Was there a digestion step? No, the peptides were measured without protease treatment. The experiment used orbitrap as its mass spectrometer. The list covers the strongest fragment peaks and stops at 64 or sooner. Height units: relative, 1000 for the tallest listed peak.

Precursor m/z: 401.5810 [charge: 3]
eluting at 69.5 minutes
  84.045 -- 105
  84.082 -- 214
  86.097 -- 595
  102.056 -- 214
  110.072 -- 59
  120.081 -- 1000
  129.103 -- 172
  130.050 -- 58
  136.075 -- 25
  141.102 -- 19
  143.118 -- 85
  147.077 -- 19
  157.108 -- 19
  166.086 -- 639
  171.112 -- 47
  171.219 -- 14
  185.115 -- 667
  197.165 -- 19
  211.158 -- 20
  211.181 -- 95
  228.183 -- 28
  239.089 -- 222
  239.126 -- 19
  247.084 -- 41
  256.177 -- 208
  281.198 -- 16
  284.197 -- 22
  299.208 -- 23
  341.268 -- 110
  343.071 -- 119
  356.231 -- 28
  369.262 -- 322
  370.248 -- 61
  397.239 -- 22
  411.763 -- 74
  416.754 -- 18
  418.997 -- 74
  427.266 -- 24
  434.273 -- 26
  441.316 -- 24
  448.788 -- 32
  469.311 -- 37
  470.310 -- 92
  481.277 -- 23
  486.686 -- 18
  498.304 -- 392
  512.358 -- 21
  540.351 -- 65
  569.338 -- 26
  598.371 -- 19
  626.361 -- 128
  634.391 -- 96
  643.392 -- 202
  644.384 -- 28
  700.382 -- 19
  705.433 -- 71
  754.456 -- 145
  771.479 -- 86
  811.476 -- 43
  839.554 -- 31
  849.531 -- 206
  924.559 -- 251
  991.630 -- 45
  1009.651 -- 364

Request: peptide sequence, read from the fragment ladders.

Precursor neutral mass is 1201.721 Da (m/z 401.5810, charge state 3+).

Reading from the C-terminal end, the y series starts at water plus a proton (19.018):
y1 166.086: +147.068 = F
y(n) 634.391: +468.305 = residues not identified by this step
y(n) 705.433: +71.042 = A
Delta (MH+ - last y): 497.30 = residues not identified by this step

b series, N-terminal end first, starting from the mass of a proton (1.007):
b2 256.177: +255.170 = perhaps R + V (order unknown)
b3 369.262: +113.085 = L/I
b4 498.304: +129.042 = E
b5 569.338: +71.034 = A
b6 626.361: +57.023 = G
b7 754.456: +128.095 = K
b9 924.559: +170.103 = perhaps A + V, or G + L/I (order unknown)
Taking water and the last b ion from MH+ leaves 260.16 = perhaps F + L/I (order unknown)

Given the precursor mass, the b ion at 924.559 and the y ion at 166.086 break bonds that are 113.09 apart: L/I

That gives <255.170>LEAGK<170.103>LF; these steps do not settle the rest. L stands for leucine or isoleucine, which have the same mass.

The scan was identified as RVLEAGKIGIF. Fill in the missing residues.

255.170 = RV (calculated 255.170)
170.103 = IG (calculated 170.106)
The whole peptide comes to 1201.718 Da, against 1201.721 measured.

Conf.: very strong, 99%
Fragment ions: 84.045 is imm E-H2O, 84.082 is imm K-NH3, 86.097 is imm L/I, 102.056 is imm E, 120.081 is imm F, 143.118 is int IG-CO, 166.086 is y1, 171.112 is int IG, 228.183 is a2, 256.177 is b2, 284.197 is int IGI, 299.208 is int GKI, 341.268 is a3, 356.231 is int GKIG, 369.262 is b3, 370.248 is int AGKI, 434.273 is b8 2+, 470.310 is a4, 481.277 is b4-NH3, 498.304 is b4, 569.338 is b5, 598.371 is a6, 626.361 is b6, 634.391 is y6, 705.433 is y7, 754.456 is b7, 849.531 is b8-H2O, 924.559 is b9